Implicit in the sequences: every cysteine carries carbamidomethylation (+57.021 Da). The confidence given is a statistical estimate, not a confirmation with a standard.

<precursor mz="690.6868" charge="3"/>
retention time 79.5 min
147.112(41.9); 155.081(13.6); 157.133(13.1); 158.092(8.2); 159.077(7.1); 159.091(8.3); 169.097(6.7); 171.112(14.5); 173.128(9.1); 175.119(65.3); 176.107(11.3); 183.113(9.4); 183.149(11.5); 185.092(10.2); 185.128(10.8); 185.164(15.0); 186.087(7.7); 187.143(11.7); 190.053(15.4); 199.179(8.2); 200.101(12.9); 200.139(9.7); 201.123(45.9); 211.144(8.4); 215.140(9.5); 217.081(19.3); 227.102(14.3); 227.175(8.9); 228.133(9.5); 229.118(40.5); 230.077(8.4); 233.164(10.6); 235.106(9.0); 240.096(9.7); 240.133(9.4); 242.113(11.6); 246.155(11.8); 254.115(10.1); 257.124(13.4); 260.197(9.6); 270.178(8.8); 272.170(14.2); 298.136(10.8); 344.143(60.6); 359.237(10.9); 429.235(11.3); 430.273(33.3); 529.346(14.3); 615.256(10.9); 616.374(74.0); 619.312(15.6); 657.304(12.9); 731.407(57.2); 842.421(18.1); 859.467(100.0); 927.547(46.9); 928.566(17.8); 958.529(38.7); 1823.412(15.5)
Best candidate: IDDIEAAQQQVQDSVALAR
P(correct): 0.99
Alternatives: n/a
Modified residues: none; Chemical formula: C86H144N26O33; Matched intensity: 59%; Backbone bonds with an ion: 12 of 18; Observed mass: 2069.039 Da; Order not fixed by the main ion series: I1-D2, I4-A6, A7-Q10
Peak labels: 157.133 (int(AL-CO)), 158.092 (y1-NH3), 171.112 (int(VA)), 175.119 (y1), 185.128 (int(AL)), 200.101 (int(AQ)), 200.139 (int(QV-CO)), 201.123 (a2), 228.133 (int(QV)), 229.118 (b2), 246.155 (y2), 257.124 (int(QQ)), 344.143 (b3), 359.237 (y3), 430.273 (y4), 529.346 (y5), 616.374 (y6), 657.304 (b6), 731.407 (y7), 842.421 (y8-NH3), 859.467 (y8), 958.529 (y9)

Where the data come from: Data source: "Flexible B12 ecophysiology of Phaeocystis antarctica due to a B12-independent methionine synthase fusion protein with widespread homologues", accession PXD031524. Organism of origin: Phaeocystis antarctica. The study examines how the Antarctic haptophyte Phaeocystis antarctica responds to a matrix of iron and vitamin B12 conditions, testing whether it requires B12. Cultures were analysed by label-free shotgun proteomics with proteogenomics, which detected a B12-independent methionine synthase fusion protein (MetE-fusion). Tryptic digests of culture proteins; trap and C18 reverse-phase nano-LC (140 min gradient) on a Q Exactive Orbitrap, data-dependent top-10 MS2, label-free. The proteins were cleaved with trypsin. Acquired on Q Exactive.